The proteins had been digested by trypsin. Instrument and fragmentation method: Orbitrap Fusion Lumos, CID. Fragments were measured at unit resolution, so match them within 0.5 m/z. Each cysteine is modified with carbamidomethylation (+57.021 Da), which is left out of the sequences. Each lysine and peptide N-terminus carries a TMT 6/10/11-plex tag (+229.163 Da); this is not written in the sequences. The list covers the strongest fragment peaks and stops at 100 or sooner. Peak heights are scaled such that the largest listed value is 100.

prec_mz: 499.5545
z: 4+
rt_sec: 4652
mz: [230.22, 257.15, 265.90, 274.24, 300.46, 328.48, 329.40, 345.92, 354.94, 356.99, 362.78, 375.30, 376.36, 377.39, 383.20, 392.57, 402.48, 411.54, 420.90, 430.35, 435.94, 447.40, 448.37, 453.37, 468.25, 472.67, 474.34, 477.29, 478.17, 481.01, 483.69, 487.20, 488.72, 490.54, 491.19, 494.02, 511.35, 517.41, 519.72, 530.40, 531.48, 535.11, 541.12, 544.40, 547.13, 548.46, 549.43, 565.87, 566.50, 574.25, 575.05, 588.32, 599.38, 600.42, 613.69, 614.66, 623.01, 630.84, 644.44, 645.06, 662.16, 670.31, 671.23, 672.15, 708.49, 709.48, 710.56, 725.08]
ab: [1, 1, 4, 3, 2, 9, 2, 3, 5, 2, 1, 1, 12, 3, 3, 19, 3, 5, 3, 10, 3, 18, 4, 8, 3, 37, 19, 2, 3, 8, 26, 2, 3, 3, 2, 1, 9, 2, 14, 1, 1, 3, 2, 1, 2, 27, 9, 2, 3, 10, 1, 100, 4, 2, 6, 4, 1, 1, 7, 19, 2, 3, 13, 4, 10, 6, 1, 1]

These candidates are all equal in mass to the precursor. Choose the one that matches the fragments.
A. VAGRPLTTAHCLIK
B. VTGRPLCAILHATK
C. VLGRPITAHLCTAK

Best fit: C
The counts of b and y ions that match are 8 for A, 11 for B and 19 for C.

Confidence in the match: 0.99
Ions assigned: {"y1+ +K": 376.36, "y2+ +A": 447.40, "y3+ +T": 548.46, "y4+ +C": 708.49, "y10++": 671.23, "b4++": 328.48, "b8++": 519.72, "b9++ +H": 588.32, "b9+++": 392.57, "b10++ +L": 644.44, "y2-NH3+ or b10+++": 430.35, "b11+++ or b7++": 483.69, "y1+ isotope": 377.39, "y2+ isotope": 448.37, "y3+ isotope": 549.43, "y4+ isotope": 709.48}